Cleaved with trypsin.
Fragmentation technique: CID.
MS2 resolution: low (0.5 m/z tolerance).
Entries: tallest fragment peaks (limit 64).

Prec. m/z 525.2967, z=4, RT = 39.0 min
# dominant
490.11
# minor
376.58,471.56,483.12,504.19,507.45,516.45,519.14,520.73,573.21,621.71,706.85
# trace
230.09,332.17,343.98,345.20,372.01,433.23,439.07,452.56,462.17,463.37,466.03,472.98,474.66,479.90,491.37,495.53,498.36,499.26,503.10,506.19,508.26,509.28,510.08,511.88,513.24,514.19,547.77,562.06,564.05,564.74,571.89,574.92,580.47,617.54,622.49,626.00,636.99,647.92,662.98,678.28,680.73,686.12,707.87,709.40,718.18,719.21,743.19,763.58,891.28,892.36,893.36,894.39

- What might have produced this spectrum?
  1) (+229.16)-TGGQLGLDHLRDTEK(+229.16), probability 99%

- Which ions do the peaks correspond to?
  y7^3 376.58, y8^2 621.71, y10^2 706.85, y10^3 471.56, y11^3 509.28, b4 573.21, b12^3 498.36, precursor-18^4 520.73

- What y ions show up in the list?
  y7, y8, y10 and y11.

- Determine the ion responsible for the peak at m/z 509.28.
  The peak at m/z 509.28 is the ion y11^3, which here means the last 11 residues (LGLDHLRDTEK), charge 3+.

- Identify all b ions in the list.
  b4 and b12.